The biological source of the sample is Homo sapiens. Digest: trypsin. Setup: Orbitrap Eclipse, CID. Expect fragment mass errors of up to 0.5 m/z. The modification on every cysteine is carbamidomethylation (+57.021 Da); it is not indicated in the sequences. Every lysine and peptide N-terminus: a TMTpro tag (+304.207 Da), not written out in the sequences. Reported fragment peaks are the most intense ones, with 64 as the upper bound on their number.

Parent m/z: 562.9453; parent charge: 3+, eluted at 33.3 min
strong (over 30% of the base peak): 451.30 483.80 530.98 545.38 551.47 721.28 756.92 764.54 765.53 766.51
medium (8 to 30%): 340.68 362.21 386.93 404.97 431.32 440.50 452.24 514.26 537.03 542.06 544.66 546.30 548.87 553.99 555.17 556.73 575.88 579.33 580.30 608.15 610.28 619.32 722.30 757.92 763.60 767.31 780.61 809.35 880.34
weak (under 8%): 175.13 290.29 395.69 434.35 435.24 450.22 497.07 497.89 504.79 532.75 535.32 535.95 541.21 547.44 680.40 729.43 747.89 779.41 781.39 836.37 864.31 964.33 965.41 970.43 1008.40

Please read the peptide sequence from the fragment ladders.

The precursor's neutral mass is 1685.814 Da, given m/z 562.9453 and charge 3+.

y series, reading in from the C-terminus, initial value water plus a proton (19.018):
y1 175.13: +156.11 = R
y2 290.29: +115.16 = D
y3 450.22: +159.93 = C(+57.02)
y4 537.03: +86.81 = S
y5 608.15: +71.12 = A
y6 721.28: +113.13 = L/I
y7 836.37: +115.09 = D
y8 964.33: +127.96 = Q
Subtracting the last y ion from MH+: 722.49 = a gap that this step does not resolve

These steps get as far as <gap 722.49>QDLASCDR, leaving the gaps open. L is written for L/I.

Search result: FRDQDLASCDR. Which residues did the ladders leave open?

722.49: [TMTpro]-FRD, 722.404 by calculation
Total: 1685.812 Da calculated, 1685.814 Da from the precursor.

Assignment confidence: confident
Assignments: 175.13 y1, 290.29 y2, 362.21 b3++, 450.22 y3, 483.80 b5++, 537.03 y4, 575.88 b7++, 608.15 y5, 619.32 b8++, 721.28 y6, 722.30 y6 isotope, 747.89 b10-H2O++, 756.92 b10++, 836.37 y7, 964.33 y8, 965.41 y8 isotope